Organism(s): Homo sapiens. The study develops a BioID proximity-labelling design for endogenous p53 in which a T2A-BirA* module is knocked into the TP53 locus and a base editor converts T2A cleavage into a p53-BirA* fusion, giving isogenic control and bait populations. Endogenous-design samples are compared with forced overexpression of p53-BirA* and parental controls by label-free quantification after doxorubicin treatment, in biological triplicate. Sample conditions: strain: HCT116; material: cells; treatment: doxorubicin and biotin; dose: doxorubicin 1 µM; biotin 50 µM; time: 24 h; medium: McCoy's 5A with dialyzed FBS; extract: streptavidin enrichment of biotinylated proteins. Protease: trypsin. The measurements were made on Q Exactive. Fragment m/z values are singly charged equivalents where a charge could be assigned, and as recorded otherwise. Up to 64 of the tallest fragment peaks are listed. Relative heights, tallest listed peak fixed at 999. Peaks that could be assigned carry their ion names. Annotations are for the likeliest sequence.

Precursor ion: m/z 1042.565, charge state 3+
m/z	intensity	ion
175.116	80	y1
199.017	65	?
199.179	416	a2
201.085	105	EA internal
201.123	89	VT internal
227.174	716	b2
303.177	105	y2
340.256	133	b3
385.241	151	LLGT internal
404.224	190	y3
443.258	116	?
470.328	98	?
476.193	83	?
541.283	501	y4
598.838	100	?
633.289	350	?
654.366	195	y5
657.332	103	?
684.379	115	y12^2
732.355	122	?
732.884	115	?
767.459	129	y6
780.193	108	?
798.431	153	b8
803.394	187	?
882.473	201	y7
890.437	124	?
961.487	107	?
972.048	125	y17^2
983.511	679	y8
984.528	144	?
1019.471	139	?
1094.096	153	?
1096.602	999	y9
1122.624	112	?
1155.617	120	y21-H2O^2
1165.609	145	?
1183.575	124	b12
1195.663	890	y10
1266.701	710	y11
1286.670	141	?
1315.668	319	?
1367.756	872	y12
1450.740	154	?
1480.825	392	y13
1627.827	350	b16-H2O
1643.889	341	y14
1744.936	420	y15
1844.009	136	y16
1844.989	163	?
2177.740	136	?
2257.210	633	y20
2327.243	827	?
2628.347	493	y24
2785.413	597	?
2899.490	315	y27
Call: LLLGTGNEAAENVVTYLTAVLTDLLHTQR
ID confidence: very high
PTMs: none
Matched intensity: 70%
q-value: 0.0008